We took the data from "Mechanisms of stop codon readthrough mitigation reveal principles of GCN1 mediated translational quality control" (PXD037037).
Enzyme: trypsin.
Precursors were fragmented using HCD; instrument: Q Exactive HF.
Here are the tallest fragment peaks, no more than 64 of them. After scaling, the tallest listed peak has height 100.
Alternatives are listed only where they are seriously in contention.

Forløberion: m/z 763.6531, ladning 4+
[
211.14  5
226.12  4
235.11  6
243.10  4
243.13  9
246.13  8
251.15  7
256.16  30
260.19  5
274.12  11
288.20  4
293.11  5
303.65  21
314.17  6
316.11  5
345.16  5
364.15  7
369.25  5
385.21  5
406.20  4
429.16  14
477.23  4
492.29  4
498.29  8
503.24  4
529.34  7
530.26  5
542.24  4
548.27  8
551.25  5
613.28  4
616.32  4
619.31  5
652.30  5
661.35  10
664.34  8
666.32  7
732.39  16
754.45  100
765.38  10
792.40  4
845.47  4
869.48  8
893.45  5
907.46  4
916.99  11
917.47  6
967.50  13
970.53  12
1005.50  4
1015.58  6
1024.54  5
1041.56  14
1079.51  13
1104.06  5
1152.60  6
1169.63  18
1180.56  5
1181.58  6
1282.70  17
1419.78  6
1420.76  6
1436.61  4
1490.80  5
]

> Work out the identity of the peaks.
288.20 (y2); 529.34 (y4); 754.45 (y6); 869.48 (y7); 970.53 (y8); 1041.56 (y9); 1169.63 (y10); 1282.70 (y11); 1419.78 (y12); 1490.80 (y13); 916.99 (y17²⁺); 967.50 (y18²⁺); 1104.06 (y20²⁺); 256.16 (b3); 369.25 (b4); 498.29 (b5); 661.35 (b6); 732.39 (b7); 845.47 (b8); 1005.50 (b9); 1024.54 (y9-NH3); 1152.60 (y10-NH3); 226.12 (int. PQ); 235.11 (int. YA); 243.13 (int. LE); 246.13 (int. LC[Carbamidomethyl]-CO); 251.15 (int. HL); 274.12 (int. LC[Carbamidomethyl]); 293.11 (int. EY); 314.17 (int. ALE); 345.16 (int. ALC[Carbamidomethyl]); 364.15 (int. EYA); 477.23 (int. ALEY)

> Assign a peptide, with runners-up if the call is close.
ALALEYALC[Carbamidomethyl]LTGDGLAHLQATDPQQLLR - very strong

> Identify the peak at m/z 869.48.
m/z 869.48 represents y7, namely the last 7 residues (DPQQLLR), charge 1+.

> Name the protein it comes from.
Endoplasmic reticulum transmembrane helix translocase (ATP13A1, Q9HD20, Homo sapiens), residues 802 to 829.

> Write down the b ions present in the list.
b3, b4, b5, b6, b7, b8 and b9.